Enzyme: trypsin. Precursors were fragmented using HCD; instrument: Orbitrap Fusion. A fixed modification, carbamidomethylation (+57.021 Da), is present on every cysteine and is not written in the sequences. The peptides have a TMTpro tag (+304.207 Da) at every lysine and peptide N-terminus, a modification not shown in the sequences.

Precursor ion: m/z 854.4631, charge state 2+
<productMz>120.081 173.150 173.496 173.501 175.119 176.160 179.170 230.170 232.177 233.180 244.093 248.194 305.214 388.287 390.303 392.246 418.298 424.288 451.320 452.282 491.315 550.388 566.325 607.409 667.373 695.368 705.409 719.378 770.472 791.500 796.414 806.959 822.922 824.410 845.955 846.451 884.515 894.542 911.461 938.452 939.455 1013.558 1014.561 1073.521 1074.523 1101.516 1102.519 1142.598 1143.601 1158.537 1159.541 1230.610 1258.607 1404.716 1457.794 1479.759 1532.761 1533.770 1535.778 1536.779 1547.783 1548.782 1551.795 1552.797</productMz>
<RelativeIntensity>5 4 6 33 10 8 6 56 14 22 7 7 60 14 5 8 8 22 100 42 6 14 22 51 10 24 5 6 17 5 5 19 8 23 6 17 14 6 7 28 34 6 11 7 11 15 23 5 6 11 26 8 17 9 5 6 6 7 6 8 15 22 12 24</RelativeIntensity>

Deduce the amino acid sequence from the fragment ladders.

The precursor ion (m/z 854.4631, charge 2+) has a neutral mass of 1706.912 Da.

y series | from C-terminus | start H2O + H+ (19.018):
y1 451.320: +432.302 = K(+304.21)
y2 550.388: +99.068 = V
y3 607.409: +57.021 = G
y4 770.472: +163.063 = Y
y5 884.515: +114.043 = N
y6 1013.558: +129.043 = E
y7 1142.598: +129.040 = E
Subtract the last y ion from the whole peptide (MH+): 565.32 = tentatively F + N, after taking off the terminal +304.21, order unknown

In the b series, reading runs from the N-terminus and begins at a proton (1.007):
b1 452.282: +451.275 = F with the terminal +304.21
b2 566.325: +114.043 = N
b3 695.368: +129.043 = E
b4 824.410: +129.042 = E
b5 938.452: +114.042 = N
b6 1101.516: +163.064 = Y
b7 1158.537: +57.021 = G
Spacing between the final b ion and MH+ minus water: 531.37 = tentatively K(+304.21) + V, order unknown

Sequence matched: FNEENYGVK (theoretical mass 1706.912 Da).

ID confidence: 0.99
Labelled peaks: 451.320 (y1), 305.214 (whole tag), 607.409 (y3), 452.282 (b1), 938.452 (b5), 695.368 (b3), 824.410 (b4), 566.325 (b2), 424.288 (a1), 770.472 (y4), 1101.516 (b6), 550.388 (y2), 884.515 (y5), 1158.537 (b7), 667.373 (a3), 244.093 (NE internal), 1073.521 (a6), 1013.558 (y6), 1143.601 (y7 isotope), 845.955 (precursor-NH3++), 796.414 (a4), 1142.598 (y7), 120.081 (immonium F)